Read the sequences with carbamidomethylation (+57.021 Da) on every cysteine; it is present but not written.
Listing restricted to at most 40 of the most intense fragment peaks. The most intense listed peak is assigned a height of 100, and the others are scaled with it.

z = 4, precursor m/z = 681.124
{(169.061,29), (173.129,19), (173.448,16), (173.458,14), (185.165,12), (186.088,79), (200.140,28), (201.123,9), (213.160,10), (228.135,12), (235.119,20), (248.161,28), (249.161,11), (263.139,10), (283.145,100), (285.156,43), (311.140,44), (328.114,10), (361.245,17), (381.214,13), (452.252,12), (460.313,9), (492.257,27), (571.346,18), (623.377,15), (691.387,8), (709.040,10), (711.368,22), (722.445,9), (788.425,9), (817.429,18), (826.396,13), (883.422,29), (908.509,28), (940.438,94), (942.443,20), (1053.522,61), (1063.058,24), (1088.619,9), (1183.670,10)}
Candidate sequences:
1. GQVLAKPGSIHPHTN[Deamidated]FKGEVYVLTK, probability 85%
Mods: deamidation on N15 | Molecular formula: C125H197N33O35 | Calculated mass: 2720.4650 Da | Protein: Elongation factor Tu (tuf, Q8R603) | Position in protein: 290-314 | Species: Fusobacterium nucleatum | Measured neutral mass: 2720.467 Da | Order not shown by the fragments: G1-Q2, L4-K6, P7-H11, P12-N15, F16-K17, G18-E19, T24-K25
Assignments: b2-NH3+ 169.061 | b2+ 186.088 | y2+ 248.161 | b3+ 285.156 | y3+ 361.245 | b4-NH3+ 381.214 | b5-NH3+ 452.252 | y4+ 460.313 | internal PGSIH 492.257 | y5+ 623.377 | y19+++ 709.040 | y6+ 722.445 | y14++ 817.429 | y8+ 908.509 | y19++ 1063.058 | b11+ 1088.619 | y10+ 1183.670

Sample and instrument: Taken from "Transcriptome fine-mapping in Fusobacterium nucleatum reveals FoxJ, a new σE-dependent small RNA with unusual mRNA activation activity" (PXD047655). Organism(s): Fusobacterium nucleatum subsp. nucleatum ATCC 23726. Digestion: trypsin. Tandem mass spectra were obtained on Orbitrap Fusion by means of HCD fragmentation.